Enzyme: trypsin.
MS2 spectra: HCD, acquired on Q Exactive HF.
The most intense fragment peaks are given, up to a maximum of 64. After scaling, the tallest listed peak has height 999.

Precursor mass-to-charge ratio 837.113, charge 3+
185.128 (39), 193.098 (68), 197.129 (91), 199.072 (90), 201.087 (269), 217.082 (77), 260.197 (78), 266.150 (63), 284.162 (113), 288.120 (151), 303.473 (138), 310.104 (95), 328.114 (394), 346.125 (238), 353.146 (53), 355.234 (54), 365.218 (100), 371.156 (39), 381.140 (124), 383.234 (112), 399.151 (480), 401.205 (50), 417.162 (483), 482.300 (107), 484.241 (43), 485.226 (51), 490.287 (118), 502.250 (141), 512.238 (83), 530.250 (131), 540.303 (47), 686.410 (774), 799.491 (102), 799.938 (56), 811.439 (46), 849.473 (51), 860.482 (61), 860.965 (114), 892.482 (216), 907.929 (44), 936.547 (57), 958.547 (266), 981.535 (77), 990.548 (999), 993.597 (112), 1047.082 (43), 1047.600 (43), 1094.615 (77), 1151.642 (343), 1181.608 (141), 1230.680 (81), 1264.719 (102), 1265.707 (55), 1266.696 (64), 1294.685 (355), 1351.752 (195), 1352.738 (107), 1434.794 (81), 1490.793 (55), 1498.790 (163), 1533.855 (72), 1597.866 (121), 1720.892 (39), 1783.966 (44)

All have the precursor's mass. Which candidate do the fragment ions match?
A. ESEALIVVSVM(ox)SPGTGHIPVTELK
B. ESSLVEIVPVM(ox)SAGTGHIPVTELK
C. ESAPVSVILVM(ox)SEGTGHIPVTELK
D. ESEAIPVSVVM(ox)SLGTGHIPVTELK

(D)

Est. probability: 99%
Annotated peaks: 260.197: y2, 490.287: y4, 686.410: y6, 799.491: y7, 936.547: y8, 1094.615: y10, 1151.642: y11, 1264.719: y12, 1351.752: y13, 1498.790: y14, 1597.866: y15, 1783.966: y17, 892.482: y17++, 990.548: y19++, 1047.082: y20++, 217.082: b2, 346.125: b3, 417.162: b4, 530.250: b5, 1434.794: y14-CH4SO, 1533.855: y15-CH4SO, 860.482: y17-CH4SO++, 958.547: y19-CH4SO++, 981.535: y19-H2O++, 199.072: b2-H2O, 328.114: b3-H2O, 399.151: b4-H2O, 512.238: b5-H2O, 1181.608: b12-CH4SO, 1294.685: b13-CH4SO, 502.250: a5, 185.128: int(AI), 197.129: int(PV), 201.087: int(EA), 266.150: int(PVS-H2O), 284.162: int(PVS), 288.120: int(SEA), 401.205: int(SEAI), 482.300: int(PVSVV), 540.303: int(PVTEL)